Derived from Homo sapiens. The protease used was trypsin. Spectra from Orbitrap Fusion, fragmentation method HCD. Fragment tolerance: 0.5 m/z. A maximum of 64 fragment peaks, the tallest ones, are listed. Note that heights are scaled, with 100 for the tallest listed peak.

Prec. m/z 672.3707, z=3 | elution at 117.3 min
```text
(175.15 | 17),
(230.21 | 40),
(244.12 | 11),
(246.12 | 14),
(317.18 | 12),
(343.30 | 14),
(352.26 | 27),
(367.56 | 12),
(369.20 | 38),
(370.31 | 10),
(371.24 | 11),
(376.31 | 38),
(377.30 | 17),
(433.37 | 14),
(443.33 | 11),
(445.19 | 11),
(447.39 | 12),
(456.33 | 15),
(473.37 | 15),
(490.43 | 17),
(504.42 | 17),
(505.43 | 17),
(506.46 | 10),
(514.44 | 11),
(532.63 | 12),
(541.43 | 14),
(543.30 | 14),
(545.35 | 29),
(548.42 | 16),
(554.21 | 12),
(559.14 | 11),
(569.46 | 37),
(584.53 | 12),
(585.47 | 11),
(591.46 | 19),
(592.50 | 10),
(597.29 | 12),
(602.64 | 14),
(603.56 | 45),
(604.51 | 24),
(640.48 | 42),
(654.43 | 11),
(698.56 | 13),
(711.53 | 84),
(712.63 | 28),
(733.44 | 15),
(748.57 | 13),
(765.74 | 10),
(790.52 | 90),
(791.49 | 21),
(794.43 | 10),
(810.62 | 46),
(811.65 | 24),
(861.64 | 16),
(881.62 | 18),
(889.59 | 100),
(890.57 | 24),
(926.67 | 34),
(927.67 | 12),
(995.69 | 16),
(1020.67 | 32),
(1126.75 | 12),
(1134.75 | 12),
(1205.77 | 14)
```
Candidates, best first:
1. [TMT6plex]-FLNEGVMNAVAASLPPR | firm, 99%
PTMs: a TMT 6/10/11-plex tag on the N-terminus
Precursor error: +1.5 ppm
Explained intensity: 56%
Bond coverage: 12 of 16
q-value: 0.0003
From protein: FAST kinase domain-containing protein 5, mitochondrial (FASTKD5, Q7L8L6)
Residues: 405-421
Observed mass: 2014.090 Da
Stretches of unproven order: F1-L2, N3-E4, S13-L14
What each peak is: y1+ at 175.15, y3-NH3+ at 352.26, y3+ at 369.20, y3+ iso1 at 370.31, b2+ at 490.43, y5+ at 569.46, b9++ at 603.56, y6+ at 640.48, y7+ at 711.53, y7+ iso1 at 712.63, b4+ at 733.44, b5+ at 790.52, b5+ iso1 at 791.49, y8+ at 810.62, y8+ iso1 at 811.65, a6+ at 861.64, y9+ at 881.62, b6+ at 889.59, b6+ iso1 at 890.57, y10+ at 995.69, b7+ at 1020.67, y11+ at 1126.75, b8+ at 1134.75, b9+ at 1205.77